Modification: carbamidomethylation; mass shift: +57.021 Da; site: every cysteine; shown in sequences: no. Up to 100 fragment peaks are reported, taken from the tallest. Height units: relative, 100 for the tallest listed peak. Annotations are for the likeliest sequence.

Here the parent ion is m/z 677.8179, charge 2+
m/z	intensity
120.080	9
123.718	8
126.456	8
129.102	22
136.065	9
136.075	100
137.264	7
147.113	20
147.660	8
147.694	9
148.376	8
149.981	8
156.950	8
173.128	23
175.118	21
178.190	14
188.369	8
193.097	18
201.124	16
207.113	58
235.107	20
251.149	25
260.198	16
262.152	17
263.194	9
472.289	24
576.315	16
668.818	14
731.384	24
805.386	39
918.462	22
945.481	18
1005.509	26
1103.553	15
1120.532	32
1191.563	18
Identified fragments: {"147.11": "y1 +K", "260.20": "y2 +L", "576.32": "y5 +ANM", "805.39": "y7 +ND", "918.46": "y8 +L", "1005.51": "y9 +S", "1120.53": "y10 +D", "1191.56": "y11 +A", "235.11": "b2 +YA", "129.10": "y1-18", "207.11": "a2", "668.82": "precursor-18(2+)", "173.13": "int. SL-28", "201.12": "int. SL", "136.08": "imm. Y"}
Putative IDs:
1. YADSLNDANMLK - very high
PTMs: none | Formula: C57H91N15O21S | Intensity explained: 62% | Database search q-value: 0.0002 | Species: Homo sapiens | Residues whose order the peaks leave open: N6-D7, A8-M10

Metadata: Organism of origin: Homo sapiens. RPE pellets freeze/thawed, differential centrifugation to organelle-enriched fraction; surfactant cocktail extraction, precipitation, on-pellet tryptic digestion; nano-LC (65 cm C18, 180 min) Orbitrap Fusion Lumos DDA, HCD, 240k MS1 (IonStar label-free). Sample details: material: retinal pigment epithelium, organelle-enriched fraction; clinical group: early AMD (Minnesota Grading System stage 2). The proteins underwent trypsin digestion. The measurements were made on Orbitrap Fusion Lumos.